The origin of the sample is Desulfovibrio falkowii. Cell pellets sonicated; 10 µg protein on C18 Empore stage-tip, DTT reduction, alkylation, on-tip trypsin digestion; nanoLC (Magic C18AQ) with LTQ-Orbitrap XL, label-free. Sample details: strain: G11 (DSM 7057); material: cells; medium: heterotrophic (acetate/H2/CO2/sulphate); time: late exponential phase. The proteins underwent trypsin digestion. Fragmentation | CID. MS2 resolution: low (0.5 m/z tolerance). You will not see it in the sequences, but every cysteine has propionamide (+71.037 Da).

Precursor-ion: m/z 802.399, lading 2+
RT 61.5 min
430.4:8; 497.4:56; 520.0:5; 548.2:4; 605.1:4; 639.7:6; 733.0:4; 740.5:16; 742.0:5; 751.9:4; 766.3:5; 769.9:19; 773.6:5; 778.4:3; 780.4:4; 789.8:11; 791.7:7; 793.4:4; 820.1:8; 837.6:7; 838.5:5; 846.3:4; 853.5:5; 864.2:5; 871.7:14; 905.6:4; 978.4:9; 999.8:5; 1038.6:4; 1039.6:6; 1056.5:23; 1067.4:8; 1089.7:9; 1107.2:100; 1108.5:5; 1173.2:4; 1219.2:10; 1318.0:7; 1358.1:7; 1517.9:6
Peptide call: ATLVYGQMNEPPGAR [99%]
Modifications: none
Bond coverage: 5 of 14
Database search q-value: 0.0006
From protein: ATP synthase subunit beta (atpD, A0ABQ0ECE4)
Organism: Desulfovibrio falkowii
Peak assignments: 1107.2 -> b10, 497.4 -> y5, 1056.5 -> y10, 740.5 -> y7, 871.7 -> y8, 978.4 -> b9, 1089.7 -> b10-H2O, 1039.6 -> y10-NH3, 853.5 -> y8-H2O, 1038.6 -> y10-H2O, 793.4 -> prec-H2O^2, 846.3 -> b8-H2O, 548.2 -> b5